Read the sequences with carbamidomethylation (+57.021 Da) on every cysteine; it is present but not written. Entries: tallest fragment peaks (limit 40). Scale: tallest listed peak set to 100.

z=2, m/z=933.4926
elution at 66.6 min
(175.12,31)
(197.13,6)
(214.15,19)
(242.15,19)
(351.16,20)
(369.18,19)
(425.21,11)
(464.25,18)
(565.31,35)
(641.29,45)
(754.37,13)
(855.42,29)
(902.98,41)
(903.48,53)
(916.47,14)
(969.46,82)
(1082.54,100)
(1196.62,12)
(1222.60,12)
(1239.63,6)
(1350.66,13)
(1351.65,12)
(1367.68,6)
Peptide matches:
1) QLGSLQR[Deamidated]LNTLSQ[Deamidated]YSR | 99%
Modified residues: citrullination on R7 and deamidation on Q13
Calculated mass: 1864.9643 Da
Explained intensity: 66%
Protein: Ameloblastin (AMBN, Q9NP70)
Protein's organism: Homo sapiens
Residues the ladder does not order: Q1-L2, G3-L5, S12-Q13, Y14-S15
Assigned peaks:
1082.54 y9
969.46 y8
641.29 y5
175.12 y1
855.42 y7
214.15 a2
242.15 b2
369.18 b4-NH3
1350.66 y11-NH3
754.37 y6
1222.60 y10-NH3
425.21 y3
1239.63 y10
1367.68 y11

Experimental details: Biological source: Homo sapiens. Conditions of this sample: material: dental calculus; extract: demineralized, SP3 protein extraction. The sample was digested using trypsin. The spectra were recorded on Q Exactive.